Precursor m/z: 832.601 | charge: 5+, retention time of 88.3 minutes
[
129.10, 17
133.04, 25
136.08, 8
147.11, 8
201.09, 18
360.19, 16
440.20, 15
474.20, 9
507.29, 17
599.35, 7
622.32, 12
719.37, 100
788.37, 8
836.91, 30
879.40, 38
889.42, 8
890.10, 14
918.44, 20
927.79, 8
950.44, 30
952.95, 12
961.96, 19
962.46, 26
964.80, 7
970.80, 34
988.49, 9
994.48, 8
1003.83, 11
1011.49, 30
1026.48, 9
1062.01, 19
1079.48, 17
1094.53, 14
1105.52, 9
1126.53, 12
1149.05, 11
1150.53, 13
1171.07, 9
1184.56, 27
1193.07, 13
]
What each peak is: 147.11 -> y1, 507.29 -> y5, 622.32 -> y6, 719.37 -> y7, 360.19 -> y7^2, 879.40 -> y8, 440.20 -> y8^2, 950.44 -> y9, 1079.48 -> y10, 599.35 -> b5, 836.91 -> b14^2, 918.44 -> b15^2, 961.96 -> b16^2, 1011.49 -> b17^2, 1062.01 -> b18^2, 1105.52 -> b19^2, 1149.05 -> b20^2, 1184.56 -> b21^2, 890.10 -> b24^3, 927.79 -> b25^3, 970.80 -> b26^3, 1003.83 -> b27^3, 129.10 -> y1-H2O, 952.95 -> b16-H2O^2, 201.09 -> AE internal, 474.20 -> PDGGF internal, 133.04 -> immonium C(cam), 136.08 -> immonium Y, 962.46 -> b16^2 13C
Top hit: RTLLDETEERSLNDYSVTSSAKGDLEVAEAC[+57.0215]PDGGFVK (prob. 99%)
Formula: C175H280N48O67S | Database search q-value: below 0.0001 | From protein: Lamin-C-like (LOC113501742, A0A7E5WDM1) | Protein positions: 451-488 | Protein's organism: Trichoplusia ni | Precursor neutral mass: 4157.969 Da | Order not shown by the fragments: R1-D5, E6-D14, K22-D24, G34-V37

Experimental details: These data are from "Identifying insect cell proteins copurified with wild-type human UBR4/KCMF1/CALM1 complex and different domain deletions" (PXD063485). Taxonomy: Trichoplusia ni. Sample conditions: strain: High Five cells; material: purified recombinant human UBR4/KCMF1/CALM1 complex with copurified insect proteins; extract: HisTrap affinity and size-exclusion purification. The proteins underwent trypsin digestion. Note that the data were acquired on Orbitrap Exploris 480 with HCD fragmentation.